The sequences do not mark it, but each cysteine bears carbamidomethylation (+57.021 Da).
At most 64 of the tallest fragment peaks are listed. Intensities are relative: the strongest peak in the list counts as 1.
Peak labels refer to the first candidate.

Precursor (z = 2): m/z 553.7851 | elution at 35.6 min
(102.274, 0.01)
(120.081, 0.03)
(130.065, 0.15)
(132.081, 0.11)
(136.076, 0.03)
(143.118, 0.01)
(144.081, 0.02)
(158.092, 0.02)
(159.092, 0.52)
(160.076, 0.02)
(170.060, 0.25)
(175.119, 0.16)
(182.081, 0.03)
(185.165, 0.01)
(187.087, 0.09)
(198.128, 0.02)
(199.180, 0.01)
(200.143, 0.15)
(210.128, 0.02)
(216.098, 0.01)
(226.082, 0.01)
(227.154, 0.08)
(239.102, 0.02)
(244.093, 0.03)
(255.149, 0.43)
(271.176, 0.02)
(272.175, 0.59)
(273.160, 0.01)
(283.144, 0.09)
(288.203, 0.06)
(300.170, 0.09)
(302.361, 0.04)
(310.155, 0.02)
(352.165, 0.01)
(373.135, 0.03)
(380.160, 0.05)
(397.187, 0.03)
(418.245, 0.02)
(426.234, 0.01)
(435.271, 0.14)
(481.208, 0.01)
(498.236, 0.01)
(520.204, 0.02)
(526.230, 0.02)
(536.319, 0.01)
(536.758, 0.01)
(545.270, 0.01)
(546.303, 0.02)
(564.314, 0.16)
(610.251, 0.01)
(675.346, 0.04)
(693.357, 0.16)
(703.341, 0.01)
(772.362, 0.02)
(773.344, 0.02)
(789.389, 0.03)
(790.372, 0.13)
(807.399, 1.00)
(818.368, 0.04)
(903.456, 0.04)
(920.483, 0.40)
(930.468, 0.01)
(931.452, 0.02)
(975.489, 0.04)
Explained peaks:
* 120.081 = imm. F
* 158.092 = y1-NH3+
* 159.092 = imm. W
* 175.119 = y1+
* 216.098 = internal NE-CO
* 226.082 = internal NE-H2O
* 244.093 = internal NE
* 271.176 = y2-NH3+
* 272.175 = a2+
* 288.203 = y2+
* 300.170 = b2+
* 373.135 = internal NEE
* 397.187 = b3-NH3+
* 418.245 = y3-NH3+
* 435.271 = y3+
* 520.204 = internal NEEF
* 526.230 = b4-NH3+
* 545.270 = prec-NH3++
* 546.303 = y4-H2O+
* 564.314 = y4+
* 675.346 = y5-H2O+
* 693.357 = y5+
* 789.389 = y6-H2O+
* 790.372 = y6-NH3+
* 807.399 = y6+
* 903.456 = y7-NH3+
* 920.483 = y7+
Best hit: WLNEEFLR, 0.99
Theoretical neutral mass: 1105.5556 Da; Bonds covered: 7 of 7; Protein match: Enhanced entry protein EnhA (C3928_04245, A0A0C9NYS4); Organism: Legionella pneumophila

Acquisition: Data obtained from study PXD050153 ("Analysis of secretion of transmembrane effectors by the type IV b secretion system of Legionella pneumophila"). The origin of the sample is Legionella pneumophila. Proteins were digested with trypsin. Fragmentation was carried out by HCD, with Q Exactive as the instrument.